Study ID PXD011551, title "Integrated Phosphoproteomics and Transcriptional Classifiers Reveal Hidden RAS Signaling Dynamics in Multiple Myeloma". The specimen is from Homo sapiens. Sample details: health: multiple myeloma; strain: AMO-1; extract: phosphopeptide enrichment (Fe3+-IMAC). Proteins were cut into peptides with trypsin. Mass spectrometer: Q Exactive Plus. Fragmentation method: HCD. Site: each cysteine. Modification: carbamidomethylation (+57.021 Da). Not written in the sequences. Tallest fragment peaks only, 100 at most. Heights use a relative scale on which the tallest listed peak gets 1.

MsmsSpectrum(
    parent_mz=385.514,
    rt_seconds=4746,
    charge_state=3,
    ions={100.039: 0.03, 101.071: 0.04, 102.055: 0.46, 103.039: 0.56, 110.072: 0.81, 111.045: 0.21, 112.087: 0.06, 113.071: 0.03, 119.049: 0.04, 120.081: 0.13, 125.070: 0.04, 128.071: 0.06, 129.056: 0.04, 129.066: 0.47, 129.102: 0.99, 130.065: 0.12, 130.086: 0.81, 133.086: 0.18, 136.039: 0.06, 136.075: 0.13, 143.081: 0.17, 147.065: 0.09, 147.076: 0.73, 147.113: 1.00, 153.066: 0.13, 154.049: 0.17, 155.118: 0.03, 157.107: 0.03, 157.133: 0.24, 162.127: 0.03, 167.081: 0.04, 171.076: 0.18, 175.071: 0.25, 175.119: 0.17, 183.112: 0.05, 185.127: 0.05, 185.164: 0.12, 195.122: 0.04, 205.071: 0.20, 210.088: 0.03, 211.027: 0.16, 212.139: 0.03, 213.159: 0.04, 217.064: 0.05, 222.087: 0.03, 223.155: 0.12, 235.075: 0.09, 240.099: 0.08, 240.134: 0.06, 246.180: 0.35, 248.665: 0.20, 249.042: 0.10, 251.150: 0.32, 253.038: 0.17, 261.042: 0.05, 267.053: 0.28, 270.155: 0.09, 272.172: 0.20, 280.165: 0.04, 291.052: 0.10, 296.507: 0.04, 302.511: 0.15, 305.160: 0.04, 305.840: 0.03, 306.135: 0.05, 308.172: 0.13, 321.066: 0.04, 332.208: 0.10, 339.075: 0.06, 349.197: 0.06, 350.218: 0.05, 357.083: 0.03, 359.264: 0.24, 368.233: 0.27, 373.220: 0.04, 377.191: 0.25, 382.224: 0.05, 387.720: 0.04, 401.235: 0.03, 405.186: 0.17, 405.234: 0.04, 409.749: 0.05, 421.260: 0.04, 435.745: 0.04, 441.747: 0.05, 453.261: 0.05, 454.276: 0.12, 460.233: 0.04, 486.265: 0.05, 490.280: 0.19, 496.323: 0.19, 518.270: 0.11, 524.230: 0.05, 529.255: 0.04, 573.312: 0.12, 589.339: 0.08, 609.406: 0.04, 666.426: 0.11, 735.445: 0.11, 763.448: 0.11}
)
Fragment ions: 110.07 = H immonium | 129.10 = y1-H2O | 130.09 = y1-NH3 | 147.08 = a2 | 147.11 = y1 | 175.07 = b2 | 246.18 = y2 | 248.67 = y4++ | 308.17 = int GLH | 350.22 = int HLV | 359.26 = y3 | 368.23 = y7-H3PO4++ | 441.75 = y8-H3PO4++ | 496.32 = y4 | 609.41 = y5 | 666.43 = y6 | 735.45 = y7-H3PO4
First choice: SSM[Oxidation]S[Phospho]GLHLVK (0.99)
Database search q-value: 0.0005 | Species: Homo sapiens | Precursor neutral mass: 1153.520 Da